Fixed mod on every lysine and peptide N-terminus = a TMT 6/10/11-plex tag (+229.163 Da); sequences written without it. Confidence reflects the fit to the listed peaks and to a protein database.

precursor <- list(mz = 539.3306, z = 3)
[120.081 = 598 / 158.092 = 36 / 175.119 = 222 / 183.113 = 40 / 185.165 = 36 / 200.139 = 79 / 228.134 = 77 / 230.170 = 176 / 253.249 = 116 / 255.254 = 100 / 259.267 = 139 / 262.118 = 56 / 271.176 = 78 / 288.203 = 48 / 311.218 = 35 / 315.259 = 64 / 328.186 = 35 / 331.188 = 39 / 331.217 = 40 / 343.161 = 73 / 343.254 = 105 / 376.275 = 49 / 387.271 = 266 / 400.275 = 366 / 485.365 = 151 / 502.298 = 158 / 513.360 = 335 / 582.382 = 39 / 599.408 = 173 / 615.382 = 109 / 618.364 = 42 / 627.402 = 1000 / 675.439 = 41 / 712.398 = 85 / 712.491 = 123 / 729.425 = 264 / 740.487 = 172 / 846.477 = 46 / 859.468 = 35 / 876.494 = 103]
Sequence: LGLNLFNIDVIR
Confidence in the match: confident, 99%
PTMs: only the fixed ones
Calculated mass: 1614.9660 Da
Intensity explained: 87%
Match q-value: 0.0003
Protein: inositol-1,3,4-trisphosphate 5/6-kinase (KIW84_041840, A0A9D4XB81)
Residues: 69-80
Taxon: Pisum sativum
Observed mass: 1614.970 Da
Identified fragments:
627.402 → b4
120.081 → F immonium
400.275 → b2
513.360 → b3
387.271 → y3
729.425 → y6
175.119 → y1
230.170 → cleaved tag
599.408 → a4
740.487 → b5
502.298 → y4
485.365 → a3
712.491 → a5
615.382 → y5
343.254 → b1
876.494 → y7
712.398 → y6-NH3
200.139 → internal LN-CO
271.176 → y2-NH3
228.134 → internal LN
343.161 → internal NID
315.259 → a1
262.118 → internal FN
288.203 → y2
158.092 → y1-NH3
859.468 → y7-NH3
328.186 → internal IDV

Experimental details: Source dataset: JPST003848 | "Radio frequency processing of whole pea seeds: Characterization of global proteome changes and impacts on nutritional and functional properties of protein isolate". The sample comes from Lathyrus oleraceus subsp. oleraceus. Experimental condition: material: seed protein isolate. Enzymatic digestion was performed using trypsin. Acquisition was done on Q Exactive.